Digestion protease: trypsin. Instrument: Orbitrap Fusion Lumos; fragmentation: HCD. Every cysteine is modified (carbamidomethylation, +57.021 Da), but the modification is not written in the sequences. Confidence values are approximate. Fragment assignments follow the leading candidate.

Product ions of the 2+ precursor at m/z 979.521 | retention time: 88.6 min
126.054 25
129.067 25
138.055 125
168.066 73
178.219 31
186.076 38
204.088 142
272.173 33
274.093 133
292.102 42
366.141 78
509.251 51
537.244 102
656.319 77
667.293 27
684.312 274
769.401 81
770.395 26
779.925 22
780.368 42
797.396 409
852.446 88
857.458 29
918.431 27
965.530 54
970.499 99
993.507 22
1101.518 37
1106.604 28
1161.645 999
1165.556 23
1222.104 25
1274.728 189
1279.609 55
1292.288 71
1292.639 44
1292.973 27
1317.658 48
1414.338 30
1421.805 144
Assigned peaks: 272.173 (y2 +PR), 852.446 (y8), 965.530 (y9 +L), 1161.645 (y11 +PV), 1274.728 (y12 +I), 1421.805 (y13 +F), 779.925 (y14^2+ +H), 537.244 (b5), 684.312 (b6 +F), 797.396 (b7 +I), 1106.604 (b10 +PVL), 667.293 (b6-NH3), 780.368 (b7-NH3), 509.251 (a5), 656.319 (a6), 769.401 (a7)
Peptide: LNDGHFIPVLGFGTFAPR
Estimated confidence: high, 90%
Molecular formula: C93H136N24O23
Share of listed intensity explained: 67%
Backbone bonds with an ion: 7 of 17
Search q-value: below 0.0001
Residues the ladder does not order: L1-G4, P8-V9, G11-A16, P17-R18